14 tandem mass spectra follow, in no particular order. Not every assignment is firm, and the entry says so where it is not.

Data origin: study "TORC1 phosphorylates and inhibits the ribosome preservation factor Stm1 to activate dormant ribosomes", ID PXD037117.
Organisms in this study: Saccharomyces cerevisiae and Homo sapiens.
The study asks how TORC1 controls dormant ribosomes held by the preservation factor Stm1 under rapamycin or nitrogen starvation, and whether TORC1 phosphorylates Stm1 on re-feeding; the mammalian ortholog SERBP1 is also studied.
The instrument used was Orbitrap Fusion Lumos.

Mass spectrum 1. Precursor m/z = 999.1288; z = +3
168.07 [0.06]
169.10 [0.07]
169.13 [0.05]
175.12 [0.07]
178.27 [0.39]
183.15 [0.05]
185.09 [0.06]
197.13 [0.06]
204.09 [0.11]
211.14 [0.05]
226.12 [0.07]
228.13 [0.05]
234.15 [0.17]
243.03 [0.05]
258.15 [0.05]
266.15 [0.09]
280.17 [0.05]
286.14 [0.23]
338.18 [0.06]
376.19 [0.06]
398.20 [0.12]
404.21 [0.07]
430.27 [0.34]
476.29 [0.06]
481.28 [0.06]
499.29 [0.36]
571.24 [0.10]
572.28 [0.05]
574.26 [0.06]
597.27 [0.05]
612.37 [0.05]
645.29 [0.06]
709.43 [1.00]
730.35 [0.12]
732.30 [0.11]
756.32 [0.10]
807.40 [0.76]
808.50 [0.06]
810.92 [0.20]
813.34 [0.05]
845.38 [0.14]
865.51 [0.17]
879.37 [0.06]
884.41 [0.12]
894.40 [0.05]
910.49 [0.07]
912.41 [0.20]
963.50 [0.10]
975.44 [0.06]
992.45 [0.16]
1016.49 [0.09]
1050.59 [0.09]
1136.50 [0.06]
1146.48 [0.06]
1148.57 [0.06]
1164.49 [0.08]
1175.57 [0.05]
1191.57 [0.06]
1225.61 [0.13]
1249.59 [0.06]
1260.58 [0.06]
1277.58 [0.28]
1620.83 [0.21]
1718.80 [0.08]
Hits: unknown
Observed mass: 2994.365 Da

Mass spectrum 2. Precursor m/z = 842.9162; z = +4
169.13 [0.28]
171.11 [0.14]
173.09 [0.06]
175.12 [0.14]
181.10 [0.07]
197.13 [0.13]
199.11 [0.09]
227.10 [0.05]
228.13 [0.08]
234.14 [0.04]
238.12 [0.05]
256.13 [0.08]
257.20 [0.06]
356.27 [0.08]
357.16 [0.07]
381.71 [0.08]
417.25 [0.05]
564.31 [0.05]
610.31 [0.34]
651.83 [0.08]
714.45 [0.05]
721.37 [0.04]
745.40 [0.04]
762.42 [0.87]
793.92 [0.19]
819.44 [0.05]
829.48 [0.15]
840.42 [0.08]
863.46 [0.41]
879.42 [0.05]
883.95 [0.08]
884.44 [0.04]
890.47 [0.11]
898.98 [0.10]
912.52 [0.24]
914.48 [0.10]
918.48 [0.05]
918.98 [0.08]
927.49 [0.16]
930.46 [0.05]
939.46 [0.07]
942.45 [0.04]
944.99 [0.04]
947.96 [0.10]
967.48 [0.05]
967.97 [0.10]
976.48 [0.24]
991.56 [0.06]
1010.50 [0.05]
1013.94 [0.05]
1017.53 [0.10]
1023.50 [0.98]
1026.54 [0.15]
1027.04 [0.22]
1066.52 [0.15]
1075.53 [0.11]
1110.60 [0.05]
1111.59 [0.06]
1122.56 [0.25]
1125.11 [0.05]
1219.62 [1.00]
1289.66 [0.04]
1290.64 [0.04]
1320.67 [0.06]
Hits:
1) KKVSGTLDT[+79.9663]PEKTVDSQGPTPVC[+57.0215]TPTFLER, probability 90%
2) KKVSGTLDTPEKT[+79.9663]VDSQGPTPVC[+57.0215]TPTFLER, probability 5%
These differ only in where the modification sits.
Cleavages seen: 17 of 29; Observed mass: 3367.636 Da
Identified fragments, assuming the first: 169.13: int. PV-CO; 171.11: int. PT-CO; 175.12: y(1); 181.10: int. PT-H2O; 197.13: int. PV; 199.11: int. PT; 227.10: int. PE; 238.12: int. GPT-H2O; 256.13: int. GPT; 257.20: b(2); 356.27: b(3); 357.16: int. PVC[+57.0215]; 381.71: y(6)++; 417.25: y(3); 564.31: y(4); 610.31: y(10)++; 651.83: y(11)-H2O++; 714.45: b(7); 745.40: y(6)-NH3; 762.42: y(6); 829.48: b(8); 840.42: b(15)++; 863.46: y(7); 898.98: b(17)-H3PO4++; 912.52: b(9)-H3PO4; 927.49: b(18)-H3PO4++; 947.96: b(17)++; 967.48: b(18)-H2O++; 967.97: b(18)-NH3++; 976.48: b(18)++; 1010.50: b(9); 1023.50: y(8); 1026.54: b(20)-H3PO4++; 1027.04: b(20)-H3PO4++ 13C; 1066.52: b(20)-H2O++; 1075.53: b(20)++; 1122.56: y(9); 1219.62: y(10); 1320.67: y(11)

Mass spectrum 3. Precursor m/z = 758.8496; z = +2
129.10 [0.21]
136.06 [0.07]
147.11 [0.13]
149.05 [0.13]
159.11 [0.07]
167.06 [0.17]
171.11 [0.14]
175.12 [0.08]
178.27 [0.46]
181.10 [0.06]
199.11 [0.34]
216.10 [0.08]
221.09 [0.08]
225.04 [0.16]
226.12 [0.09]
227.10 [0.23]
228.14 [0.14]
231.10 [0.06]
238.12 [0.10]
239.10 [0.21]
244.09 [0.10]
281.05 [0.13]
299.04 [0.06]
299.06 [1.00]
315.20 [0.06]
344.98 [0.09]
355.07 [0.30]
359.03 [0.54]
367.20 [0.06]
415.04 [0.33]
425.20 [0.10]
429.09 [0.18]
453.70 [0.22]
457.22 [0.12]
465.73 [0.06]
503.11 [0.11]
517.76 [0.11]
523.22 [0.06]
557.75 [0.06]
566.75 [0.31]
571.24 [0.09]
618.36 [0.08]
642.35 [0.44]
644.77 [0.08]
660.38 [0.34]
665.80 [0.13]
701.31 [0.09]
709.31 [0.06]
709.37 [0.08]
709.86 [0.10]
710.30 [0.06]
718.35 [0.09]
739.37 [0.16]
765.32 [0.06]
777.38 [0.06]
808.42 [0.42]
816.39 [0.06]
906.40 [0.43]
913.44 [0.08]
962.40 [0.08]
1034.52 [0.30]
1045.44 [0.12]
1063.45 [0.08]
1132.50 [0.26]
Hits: no confident match
Observed mass: 1515.685 Da

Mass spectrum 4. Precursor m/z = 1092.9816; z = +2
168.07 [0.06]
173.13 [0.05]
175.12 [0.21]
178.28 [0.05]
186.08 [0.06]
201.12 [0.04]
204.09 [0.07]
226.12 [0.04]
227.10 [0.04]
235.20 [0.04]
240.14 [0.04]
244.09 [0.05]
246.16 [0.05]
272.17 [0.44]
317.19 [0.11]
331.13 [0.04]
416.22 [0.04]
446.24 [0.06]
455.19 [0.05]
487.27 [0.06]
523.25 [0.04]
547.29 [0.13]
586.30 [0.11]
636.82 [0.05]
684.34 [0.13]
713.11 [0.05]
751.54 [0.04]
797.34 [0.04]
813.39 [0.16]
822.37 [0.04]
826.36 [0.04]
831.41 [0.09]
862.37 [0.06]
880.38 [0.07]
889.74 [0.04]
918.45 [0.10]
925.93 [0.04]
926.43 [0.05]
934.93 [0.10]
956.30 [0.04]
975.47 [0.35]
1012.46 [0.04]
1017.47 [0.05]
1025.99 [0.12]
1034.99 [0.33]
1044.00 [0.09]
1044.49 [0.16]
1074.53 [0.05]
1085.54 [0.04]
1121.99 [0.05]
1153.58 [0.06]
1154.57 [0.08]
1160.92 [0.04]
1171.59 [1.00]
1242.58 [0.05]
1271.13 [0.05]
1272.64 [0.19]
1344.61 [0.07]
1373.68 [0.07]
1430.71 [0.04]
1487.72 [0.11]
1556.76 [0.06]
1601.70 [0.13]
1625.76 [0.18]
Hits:
1) SLGGESS[+79.9663]GGTTPVGSFHTEAAR, probability 60%
2) SLGGES[+79.9663]SGGTTPVGSFHTEAAR, probability 30%
3) S[+79.9663]LGGESSGGTTPVGSFHTEAAR, probability 10%
These differ only in where the modification sits.
Observed mass: 2183.949 Da
Identified fragments, assuming the first: 173.13: a(2); 175.12: y(1); 201.12: b(2); 240.14: b(3)-H2O; 244.09: int. GGE; 246.16: y(2); 317.19: y(3); 331.13: int. GGES; 446.24: y(4); 547.29: y(5); 586.30: y(11)++; 636.82: y(12)++; 684.34: y(6); 831.41: y(7); 918.45: y(8); 975.47: y(9); 1044.00: prec-H3PO4++; 1044.49: prec-H3PO4++ 13C; 1074.53: y(10); 1153.58: y(11)-H2O; 1154.57: y(11)-NH3; 1171.59: y(11); 1272.64: y(12); 1373.68: y(13); 1430.71: y(14); 1487.72: y(15); 1556.76: y(16)-H3PO4

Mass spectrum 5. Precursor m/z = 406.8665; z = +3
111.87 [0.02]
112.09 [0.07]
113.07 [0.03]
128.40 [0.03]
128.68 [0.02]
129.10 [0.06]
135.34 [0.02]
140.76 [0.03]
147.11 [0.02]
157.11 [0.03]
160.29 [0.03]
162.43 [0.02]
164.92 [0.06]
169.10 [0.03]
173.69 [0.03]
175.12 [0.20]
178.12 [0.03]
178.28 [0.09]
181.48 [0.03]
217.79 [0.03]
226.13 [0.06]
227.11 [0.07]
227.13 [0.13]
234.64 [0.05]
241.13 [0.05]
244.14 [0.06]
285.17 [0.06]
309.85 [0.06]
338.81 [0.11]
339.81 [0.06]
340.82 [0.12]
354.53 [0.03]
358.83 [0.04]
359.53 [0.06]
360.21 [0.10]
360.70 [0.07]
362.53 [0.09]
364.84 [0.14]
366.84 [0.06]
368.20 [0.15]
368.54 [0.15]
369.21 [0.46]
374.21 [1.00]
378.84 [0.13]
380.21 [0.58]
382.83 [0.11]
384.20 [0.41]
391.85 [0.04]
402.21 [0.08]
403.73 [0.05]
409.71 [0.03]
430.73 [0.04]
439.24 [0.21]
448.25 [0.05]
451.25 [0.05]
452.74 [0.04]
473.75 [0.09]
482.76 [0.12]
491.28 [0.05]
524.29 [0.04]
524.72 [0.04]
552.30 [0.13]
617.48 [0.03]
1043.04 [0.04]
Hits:
1) SRAS[+79.9663]PATHRR, probability 98%
Cleavages seen: 5 of 9; Observed mass: 1217.578 Da
Identified fragments: 112.09: immonium R-NH3; 157.11: y(1)-H2O; 169.10: int. PA; 175.12: y(1); 226.13: b(2)-H2O; 227.11: b(2)-NH3; 234.64: y(3)++; 241.13: b(5)-H3PO4++; 244.14: b(2); 285.17: y(4)++; 360.21: y(6)-H2O++; 360.70: y(6)-NH3++; 369.21: y(6)++; 374.21: prec-H3PO4+++; 384.20: b(4)-H3PO4; 403.73: y(7)-H3PO4++; 439.24: y(8)-H3PO4++; 451.25: y(3)-NH3; 473.75: b(9)-H3PO4++

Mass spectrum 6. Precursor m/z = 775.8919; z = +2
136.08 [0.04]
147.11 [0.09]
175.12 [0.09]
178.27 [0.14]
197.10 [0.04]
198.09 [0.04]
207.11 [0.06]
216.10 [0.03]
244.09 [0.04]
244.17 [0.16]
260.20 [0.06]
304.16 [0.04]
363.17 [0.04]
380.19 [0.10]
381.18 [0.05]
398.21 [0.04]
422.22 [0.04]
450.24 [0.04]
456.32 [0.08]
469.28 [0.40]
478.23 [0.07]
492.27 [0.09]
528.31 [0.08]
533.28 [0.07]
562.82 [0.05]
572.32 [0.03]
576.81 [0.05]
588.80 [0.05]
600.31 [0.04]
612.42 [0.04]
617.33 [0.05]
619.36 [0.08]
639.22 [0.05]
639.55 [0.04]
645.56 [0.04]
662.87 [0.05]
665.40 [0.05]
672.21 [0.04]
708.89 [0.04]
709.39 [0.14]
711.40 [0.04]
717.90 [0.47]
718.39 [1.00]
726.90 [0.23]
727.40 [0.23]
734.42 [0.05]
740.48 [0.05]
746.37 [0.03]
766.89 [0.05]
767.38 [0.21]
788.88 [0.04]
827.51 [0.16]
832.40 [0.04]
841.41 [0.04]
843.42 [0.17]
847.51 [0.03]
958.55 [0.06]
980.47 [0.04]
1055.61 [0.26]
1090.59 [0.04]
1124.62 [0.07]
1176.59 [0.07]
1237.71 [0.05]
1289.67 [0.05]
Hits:
1) QSLS[+79.9663]PMSQRPVLK, probability 99%
Cleavages seen: 9 of 12; Observed mass: 1549.769 Da
Identified fragments: 147.11: y(1); 198.09: b(2)-H2O; 216.10: b(2); 260.20: y(2); 398.21: b(4)-H3PO4; 456.32: y(4); 528.31: y(9)++; 562.82: y(10)-H3PO4++; 612.42: y(5); 619.36: y(11)-H3PO4++; 662.87: y(12)-H3PO4++; 726.90: prec-H3PO4++; 727.40: prec-H3PO4++ 13C; 740.48: y(6); 766.89: prec-H2O++; 767.38: prec-NH3++; 827.51: y(7); 958.55: y(8); 1055.61: y(9); 1124.62: y(10)-H3PO4; 1237.71: y(11)-H3PO4

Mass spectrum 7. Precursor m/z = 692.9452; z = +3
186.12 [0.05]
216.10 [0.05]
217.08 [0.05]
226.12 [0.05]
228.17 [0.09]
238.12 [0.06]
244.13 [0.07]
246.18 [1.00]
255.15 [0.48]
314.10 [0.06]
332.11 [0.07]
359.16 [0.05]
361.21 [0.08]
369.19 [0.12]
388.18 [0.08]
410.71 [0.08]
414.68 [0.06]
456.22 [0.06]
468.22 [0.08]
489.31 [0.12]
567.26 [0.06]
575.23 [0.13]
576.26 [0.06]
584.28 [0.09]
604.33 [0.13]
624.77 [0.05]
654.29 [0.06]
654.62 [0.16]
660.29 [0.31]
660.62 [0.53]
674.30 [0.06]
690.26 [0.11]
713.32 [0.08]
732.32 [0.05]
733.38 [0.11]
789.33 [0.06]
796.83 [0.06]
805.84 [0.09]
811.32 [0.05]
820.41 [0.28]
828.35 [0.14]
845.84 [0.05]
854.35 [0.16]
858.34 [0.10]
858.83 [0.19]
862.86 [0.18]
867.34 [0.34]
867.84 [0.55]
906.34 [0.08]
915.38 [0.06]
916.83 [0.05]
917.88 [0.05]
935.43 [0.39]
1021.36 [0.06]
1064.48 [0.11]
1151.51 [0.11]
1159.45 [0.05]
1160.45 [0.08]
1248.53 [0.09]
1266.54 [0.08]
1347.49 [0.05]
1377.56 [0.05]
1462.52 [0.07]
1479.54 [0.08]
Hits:
1) S[+79.9663]GKNSQEDSEDSEDKDVK, probability 98%
Cleavages seen: 12 of 17; Observed mass: 2075.814 Da
Identified fragments: 186.12: int. GK; 216.10: int. SQ; 217.08: int. SE; 228.17: y(2)-H2O; 244.13: int. DK; 246.18: y(2); 255.15: b(3)-H3PO4; 314.10: int. EDS-H2O; 332.11: int. EDS; 359.16: int. DKD; 361.21: y(3); 369.19: b(4)-H3PO4; 410.71: y(7)++; 414.68: b(8)-H3PO4++; 456.22: b(5)-H3PO4; 468.22: y(8)++; 489.31: y(4); 567.26: y(10)-H2O++; 576.26: y(10)++; 584.28: b(6)-H3PO4; 604.33: y(5); 624.77: y(11)-H2O++; 660.29: prec-H3PO4+++; 660.62: prec-H3PO4+++ 13C; 713.32: b(7)-H3PO4; 733.38: y(6); 796.83: y(14)-H2O++; 805.84: y(14)++; 820.41: y(7); 828.35: b(8)-H3PO4; 854.35: y(15)-NH3++; 862.86: y(15)++; 867.34: b(16)-H3PO4++; 867.84: b(16)-H3PO4++ 13C; 915.38: b(9)-H3PO4; 935.43: y(8); 1064.48: y(9); 1151.51: y(10); 1159.45: b(11)-H3PO4; 1160.45: b(11)-H3PO4 13C; 1248.53: y(11)-H2O; 1266.54: y(11); 1377.56: y(12)-H2O

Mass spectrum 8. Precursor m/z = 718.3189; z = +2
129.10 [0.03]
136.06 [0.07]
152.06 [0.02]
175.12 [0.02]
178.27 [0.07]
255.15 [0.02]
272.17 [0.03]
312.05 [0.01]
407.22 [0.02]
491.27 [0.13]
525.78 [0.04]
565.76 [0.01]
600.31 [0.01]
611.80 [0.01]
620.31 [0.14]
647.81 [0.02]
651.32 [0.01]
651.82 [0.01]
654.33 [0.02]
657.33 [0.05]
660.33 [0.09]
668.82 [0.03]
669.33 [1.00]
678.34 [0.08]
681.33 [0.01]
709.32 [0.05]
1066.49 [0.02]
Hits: no confident match
Observed mass: 1434.623 Da

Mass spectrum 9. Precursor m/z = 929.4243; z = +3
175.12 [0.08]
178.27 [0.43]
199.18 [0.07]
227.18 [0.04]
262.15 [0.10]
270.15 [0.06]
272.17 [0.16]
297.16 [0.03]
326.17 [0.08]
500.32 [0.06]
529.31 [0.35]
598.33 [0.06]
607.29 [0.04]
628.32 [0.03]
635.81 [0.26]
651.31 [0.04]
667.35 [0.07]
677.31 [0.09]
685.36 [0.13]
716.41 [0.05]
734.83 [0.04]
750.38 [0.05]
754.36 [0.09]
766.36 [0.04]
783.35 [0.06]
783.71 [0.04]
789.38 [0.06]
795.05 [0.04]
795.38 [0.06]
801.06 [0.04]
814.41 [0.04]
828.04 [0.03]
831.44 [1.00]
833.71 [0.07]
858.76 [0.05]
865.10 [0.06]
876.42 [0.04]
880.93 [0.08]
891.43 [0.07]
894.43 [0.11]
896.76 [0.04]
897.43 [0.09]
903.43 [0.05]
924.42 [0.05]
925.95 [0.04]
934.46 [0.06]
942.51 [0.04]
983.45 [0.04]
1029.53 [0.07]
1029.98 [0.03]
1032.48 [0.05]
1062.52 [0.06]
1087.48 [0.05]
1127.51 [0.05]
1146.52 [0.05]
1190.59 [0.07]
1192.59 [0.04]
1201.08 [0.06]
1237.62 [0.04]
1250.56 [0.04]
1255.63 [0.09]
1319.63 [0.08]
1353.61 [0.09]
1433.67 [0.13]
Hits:
1) SSLPLDHGSPAQENPESEKSS[+79.9663]PAVSR, probability 95%
Cleavages seen: 13 of 25; Observed mass: 2785.251 Da
Identified fragments: 175.12: y(1); 262.15: y(2); 270.15: b(3)-H2O; 297.16: int. PAQ; 326.17: int. PLD; 529.31: y(5); 598.33: y(6)-H3PO4; 607.29: int. PLDHGS; 628.32: y(12)-H3PO4++; 651.31: b(13)-H2O++; 677.31: y(12)++; 685.36: y(7)-H3PO4; 750.38: b(7); 783.35: y(7); 789.38: b(8)-H2O; 833.71: y(23)+++; 876.42: b(9)-H2O; 894.43: b(9); 896.76: prec-H3PO4+++; 942.51: y(9)-H3PO4; 1029.53: y(10)-H3PO4; 1062.52: b(11); 1087.48: y(20)++; 1127.51: y(10); 1190.59: b(12); 1201.08: y(23)-H3PO4++; 1255.63: y(12)-H3PO4; 1319.63: b(13); 1353.61: y(12); 1433.67: b(14)

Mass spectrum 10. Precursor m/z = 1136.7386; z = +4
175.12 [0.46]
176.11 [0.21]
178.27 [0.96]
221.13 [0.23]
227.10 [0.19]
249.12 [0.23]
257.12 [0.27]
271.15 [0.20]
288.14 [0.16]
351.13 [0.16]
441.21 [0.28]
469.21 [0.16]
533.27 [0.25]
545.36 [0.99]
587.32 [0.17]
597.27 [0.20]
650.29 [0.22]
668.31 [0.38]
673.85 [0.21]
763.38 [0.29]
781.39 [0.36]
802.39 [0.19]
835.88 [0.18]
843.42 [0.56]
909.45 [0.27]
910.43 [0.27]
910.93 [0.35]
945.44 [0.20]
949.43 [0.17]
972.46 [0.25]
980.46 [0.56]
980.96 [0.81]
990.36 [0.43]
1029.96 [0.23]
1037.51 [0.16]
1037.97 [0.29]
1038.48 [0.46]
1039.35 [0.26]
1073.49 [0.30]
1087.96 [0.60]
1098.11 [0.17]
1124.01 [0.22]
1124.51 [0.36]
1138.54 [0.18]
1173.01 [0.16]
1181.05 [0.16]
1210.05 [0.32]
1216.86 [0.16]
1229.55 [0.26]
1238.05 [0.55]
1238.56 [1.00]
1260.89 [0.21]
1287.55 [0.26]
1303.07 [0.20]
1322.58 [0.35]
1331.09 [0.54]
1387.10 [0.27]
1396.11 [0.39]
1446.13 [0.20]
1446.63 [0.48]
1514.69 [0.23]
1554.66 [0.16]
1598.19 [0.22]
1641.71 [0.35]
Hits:
1) FTGYQAIQQQSSSETEGEGGNTADAS[+79.9663]SEEEGDRVEEDGKGKR, probability 85%
2) FTGYQAIQQQSSSETEGEGGNTADASS[+79.9663]EEEGDRVEEDGKGKR, probability 15%
These differ only in where the modification sits.
Cleavages seen: 14 of 41; Observed mass: 4542.925 Da
Identified fragments, assuming the first: 175.12: y(1); 221.13: a(2); 249.12: b(2); 257.12: int. QQ; 288.14: b(3)-H2O; 441.21: a(4); 469.21: b(4); 545.36: y(5); 587.32: y(10)++; 597.27: b(5); 650.29: b(6)-H2O; 668.31: b(6); 763.38: b(7)-H2O; 781.39: b(7); 802.39: y(14)++; 909.45: b(8); 910.43: y(16)++; 910.93: y(16)++ 13C; 980.46: y(18)-H3PO4++; 980.96: y(18)-H3PO4++ 13C; 1037.51: b(9); 1037.97: y(19)-H3PO4++; 1038.48: y(19)-H3PO4++ 13C; 1073.49: y(20)-H3PO4++; 1098.11: y(31)+++; 1124.01: y(21)-H3PO4++; 1124.51: y(21)-H3PO4++ 13C; 1173.01: y(21)++; 1238.05: y(24)-H3PO4++; 1238.56: y(24)-H3PO4++ 13C; 1331.09: y(26)-H3PO4++; 1446.13: y(28)-H3PO4++; 1446.63: y(28)-H3PO4++ 13C

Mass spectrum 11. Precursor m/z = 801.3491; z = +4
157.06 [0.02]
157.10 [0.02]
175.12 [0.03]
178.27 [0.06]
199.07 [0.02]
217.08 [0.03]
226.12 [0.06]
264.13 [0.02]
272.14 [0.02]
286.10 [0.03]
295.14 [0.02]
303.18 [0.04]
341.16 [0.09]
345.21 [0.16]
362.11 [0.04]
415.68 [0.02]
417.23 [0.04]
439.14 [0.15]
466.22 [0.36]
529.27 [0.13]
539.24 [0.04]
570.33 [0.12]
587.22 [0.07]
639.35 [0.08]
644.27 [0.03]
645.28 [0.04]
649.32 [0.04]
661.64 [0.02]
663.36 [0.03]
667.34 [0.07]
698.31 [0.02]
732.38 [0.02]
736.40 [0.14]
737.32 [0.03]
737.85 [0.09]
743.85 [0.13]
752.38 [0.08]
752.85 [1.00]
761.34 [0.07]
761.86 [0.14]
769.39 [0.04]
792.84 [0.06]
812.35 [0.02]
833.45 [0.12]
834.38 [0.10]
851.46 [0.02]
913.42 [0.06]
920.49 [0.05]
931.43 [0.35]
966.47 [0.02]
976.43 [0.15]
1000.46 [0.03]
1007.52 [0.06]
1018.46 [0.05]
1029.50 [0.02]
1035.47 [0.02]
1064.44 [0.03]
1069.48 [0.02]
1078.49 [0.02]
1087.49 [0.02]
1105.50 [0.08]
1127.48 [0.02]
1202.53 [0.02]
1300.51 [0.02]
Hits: no confident match
Observed mass: 3201.367 Da

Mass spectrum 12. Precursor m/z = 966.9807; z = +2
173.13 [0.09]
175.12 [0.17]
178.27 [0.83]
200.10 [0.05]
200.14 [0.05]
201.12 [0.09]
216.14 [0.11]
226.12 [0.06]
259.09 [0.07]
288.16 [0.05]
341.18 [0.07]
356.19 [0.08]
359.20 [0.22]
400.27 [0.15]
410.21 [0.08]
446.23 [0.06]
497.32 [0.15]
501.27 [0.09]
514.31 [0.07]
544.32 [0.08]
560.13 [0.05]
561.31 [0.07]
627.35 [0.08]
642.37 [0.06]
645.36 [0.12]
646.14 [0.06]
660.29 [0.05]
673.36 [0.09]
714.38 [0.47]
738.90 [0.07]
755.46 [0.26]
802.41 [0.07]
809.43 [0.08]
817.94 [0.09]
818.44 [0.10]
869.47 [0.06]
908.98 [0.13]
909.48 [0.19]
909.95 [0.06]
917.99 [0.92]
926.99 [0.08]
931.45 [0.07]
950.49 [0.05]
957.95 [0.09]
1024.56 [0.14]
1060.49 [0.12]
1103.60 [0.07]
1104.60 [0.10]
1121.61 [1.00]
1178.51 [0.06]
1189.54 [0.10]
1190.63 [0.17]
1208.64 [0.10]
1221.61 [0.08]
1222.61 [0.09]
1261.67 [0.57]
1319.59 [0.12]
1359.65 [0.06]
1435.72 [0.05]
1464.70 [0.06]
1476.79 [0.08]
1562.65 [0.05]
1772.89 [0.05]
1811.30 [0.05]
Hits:
1) SISASKAS[+79.9663]PPGDLQNPKR, probability 99%
Cleavages seen: 12 of 17; Observed mass: 1931.947 Da
Identified fragments: 173.13: a(2); 175.12: y(1); 200.14: int. KA; 201.12: b(2); 216.14: int. SK; 288.16: b(3); 341.18: b(4)-H2O; 356.19: int. LQN; 400.27: y(3); 446.23: b(5); 514.31: y(4); 561.31: y(10)++; 627.35: b(7)-H2O; 642.37: y(5); 645.36: b(7); 714.38: b(8)-H3PO4; 738.90: y(14)-H3PO4++; 755.46: y(6); 817.94: y(16)-H3PO4++; 818.44: y(16)-H3PO4++ 13C; 917.99: prec-H3PO4++; 1024.56: y(9); 1103.60: y(10)-H2O; 1121.61: y(10); 1178.51: b(12); 1190.63: y(11)-H3PO4; 1261.67: y(12)-H3PO4; 1359.65: y(12); 1435.72: b(15)-H3PO4; 1476.79: y(14)-H3PO4

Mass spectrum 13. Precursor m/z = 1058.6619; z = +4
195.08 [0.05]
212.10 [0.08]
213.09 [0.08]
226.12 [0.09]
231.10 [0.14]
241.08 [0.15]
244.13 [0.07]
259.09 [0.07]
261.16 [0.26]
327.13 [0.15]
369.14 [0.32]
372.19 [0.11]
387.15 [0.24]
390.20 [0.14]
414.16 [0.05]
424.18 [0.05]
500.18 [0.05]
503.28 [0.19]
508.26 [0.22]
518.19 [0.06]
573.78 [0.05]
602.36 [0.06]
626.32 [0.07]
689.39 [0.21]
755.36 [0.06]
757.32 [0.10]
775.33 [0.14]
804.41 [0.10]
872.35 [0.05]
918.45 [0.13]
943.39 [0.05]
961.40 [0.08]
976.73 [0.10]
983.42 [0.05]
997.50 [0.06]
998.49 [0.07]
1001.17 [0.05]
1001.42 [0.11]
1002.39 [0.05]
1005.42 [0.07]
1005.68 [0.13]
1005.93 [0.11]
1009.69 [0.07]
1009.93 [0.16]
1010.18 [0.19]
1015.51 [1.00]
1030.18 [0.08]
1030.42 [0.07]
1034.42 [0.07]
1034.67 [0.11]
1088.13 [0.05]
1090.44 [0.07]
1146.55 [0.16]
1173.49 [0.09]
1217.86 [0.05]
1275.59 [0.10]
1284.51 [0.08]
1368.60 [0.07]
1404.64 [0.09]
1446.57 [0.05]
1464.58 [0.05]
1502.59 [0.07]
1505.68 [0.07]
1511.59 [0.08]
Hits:
1) EEQMKEGEET[+79.9663]EGS[+79.9663]EEDDKENDKTEEMPNDSVLENK, probability 80%
2) EEQMKEGEETEGS[+79.9663]EEDDKENDKT[+79.9663]EEMPNDSVLENK, probability 10%
These differ only in where the modification sits.
Observed mass: 4230.618 Da
Identified fragments, assuming the first: 212.10: int. PN; 231.10: a(2); 241.08: b(2)-H2O; 244.13: y(2)-NH3; 259.09: b(2); 261.16: y(2); 327.13: int. PND; 369.14: b(3)-H2O; 372.19: y(3)-H2O; 387.15: b(3); 390.20: y(3); 414.16: int. PNDS; 500.18: b(4)-H2O; 503.28: y(4); 508.26: y(9)++; 518.19: b(4); 573.78: y(10)++; 602.36: y(5); 626.32: int. PNDSVL; 689.39: y(6); 757.32: b(6)-H2O; 775.33: b(6); 804.41: y(7); 918.45: y(8); 943.39: b(8)-H2O; 961.40: b(8); 997.50: y(9)-H2O; 998.49: y(9)-NH3; 1015.51: y(9); 1090.44: b(9); 1146.55: y(10); 1173.49: b(10)-H3PO4; 1275.59: y(11); 1404.64: y(12); 1505.68: y(13)

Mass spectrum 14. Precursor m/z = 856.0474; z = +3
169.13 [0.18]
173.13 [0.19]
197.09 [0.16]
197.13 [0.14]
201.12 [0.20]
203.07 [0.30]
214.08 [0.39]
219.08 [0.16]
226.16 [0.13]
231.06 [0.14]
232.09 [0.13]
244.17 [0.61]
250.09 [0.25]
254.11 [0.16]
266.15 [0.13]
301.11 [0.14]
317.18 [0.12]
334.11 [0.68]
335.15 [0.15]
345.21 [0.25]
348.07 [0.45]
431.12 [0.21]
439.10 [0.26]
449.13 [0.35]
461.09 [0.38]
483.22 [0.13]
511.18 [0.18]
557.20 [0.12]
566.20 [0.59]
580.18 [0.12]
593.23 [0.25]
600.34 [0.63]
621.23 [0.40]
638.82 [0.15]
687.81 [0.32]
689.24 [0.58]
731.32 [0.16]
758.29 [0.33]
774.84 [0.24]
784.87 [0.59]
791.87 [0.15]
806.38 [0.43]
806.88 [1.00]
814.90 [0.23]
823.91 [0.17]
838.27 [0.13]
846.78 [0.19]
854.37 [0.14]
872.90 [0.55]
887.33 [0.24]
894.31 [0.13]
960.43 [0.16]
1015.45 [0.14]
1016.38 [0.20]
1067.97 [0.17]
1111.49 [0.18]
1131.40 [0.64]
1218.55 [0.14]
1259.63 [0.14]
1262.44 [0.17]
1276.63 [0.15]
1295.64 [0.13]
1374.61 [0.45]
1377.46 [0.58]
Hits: none found
Observed mass: 2565.120 Da